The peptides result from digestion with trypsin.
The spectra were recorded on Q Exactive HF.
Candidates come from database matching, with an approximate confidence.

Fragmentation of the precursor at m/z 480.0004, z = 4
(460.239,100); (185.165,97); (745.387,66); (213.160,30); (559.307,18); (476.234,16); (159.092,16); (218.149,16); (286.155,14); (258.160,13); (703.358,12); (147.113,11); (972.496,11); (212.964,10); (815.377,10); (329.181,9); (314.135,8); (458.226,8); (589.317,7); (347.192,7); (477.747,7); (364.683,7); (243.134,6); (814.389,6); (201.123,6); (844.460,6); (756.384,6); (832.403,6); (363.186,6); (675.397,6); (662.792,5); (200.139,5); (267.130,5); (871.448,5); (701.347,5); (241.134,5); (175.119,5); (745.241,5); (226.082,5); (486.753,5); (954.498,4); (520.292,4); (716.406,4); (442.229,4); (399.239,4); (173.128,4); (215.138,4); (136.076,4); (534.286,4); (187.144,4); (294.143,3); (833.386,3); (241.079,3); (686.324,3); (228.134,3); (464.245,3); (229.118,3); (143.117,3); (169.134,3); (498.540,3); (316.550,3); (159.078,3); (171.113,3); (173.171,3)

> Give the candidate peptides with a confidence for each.
1. KKVDDDLGTIENLEEAK, 0.99

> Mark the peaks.
y1 147.11, y2 218.15, y3 347.19, y4 476.23, y5 589.32, y6 703.36, y7 832.40, b6 701.35, b8 871.45, b9 972.50, b9²⁺ 486.75, y2-H2O 200.14, y2-NH3 201.12, y3-H2O 329.18, y4-H2O 458.23, y5-H2O²⁺ 286.16, y7-H2O 814.39, y7-NH3 815.38, y8-H2O²⁺ 464.25, b9-H2O²⁺ 477.75, b10-H2O²⁺ 534.29

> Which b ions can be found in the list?
b6, b8 and b9.

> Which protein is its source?
Myosin-10 (MYH10, Q27991), residues 1378 to 1394.

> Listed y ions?
y1, y2, y3, y4, y5, y6 and y7.

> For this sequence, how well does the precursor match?
From the calculated m/z, 480.0007, an error of -0.7 ppm follows.